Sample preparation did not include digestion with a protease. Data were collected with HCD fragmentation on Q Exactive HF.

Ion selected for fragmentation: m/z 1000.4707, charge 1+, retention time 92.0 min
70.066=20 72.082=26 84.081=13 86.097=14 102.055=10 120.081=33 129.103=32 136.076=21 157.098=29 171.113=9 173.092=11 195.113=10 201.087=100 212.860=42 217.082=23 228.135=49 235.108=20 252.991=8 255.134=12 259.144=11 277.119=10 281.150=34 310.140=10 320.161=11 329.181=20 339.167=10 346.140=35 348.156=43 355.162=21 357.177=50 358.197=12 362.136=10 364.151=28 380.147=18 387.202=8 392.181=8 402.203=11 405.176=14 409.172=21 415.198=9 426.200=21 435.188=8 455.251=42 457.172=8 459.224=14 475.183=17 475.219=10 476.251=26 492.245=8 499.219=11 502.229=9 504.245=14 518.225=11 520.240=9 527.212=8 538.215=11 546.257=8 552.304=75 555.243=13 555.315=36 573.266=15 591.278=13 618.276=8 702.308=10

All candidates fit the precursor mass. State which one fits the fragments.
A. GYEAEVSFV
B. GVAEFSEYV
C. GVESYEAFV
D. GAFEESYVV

Choose B, GVAEFSEYV. Number of matched b and y ions: 0 for A, 6 for B, 1 for C and 1 for D.

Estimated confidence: firm
Fragment assignments: 357.177 = b4 | 228.135 = b3 | 348.156 = internal-AEF | 346.140 = internal-EFS-18 | 281.150 = y2 | 120.081 = imm. F | 129.103 = a2 | 157.098 = b2 | 364.151 = internal-EFS | 72.082 = imm. V | 476.251 = a5 | 136.076 = imm. Y | 329.181 = a4 | 380.147 = internal-SEY | 573.266 = b6-18 | 504.245 = b5 | 591.278 = b6 | 702.308 = b7-18 | 339.167 = b4-18 | 362.136 = internal-SEY-18 | 102.055 = imm. E | 392.181 = y3-18 | 435.188 = internal-AEFS | 527.212 = internal-FSEY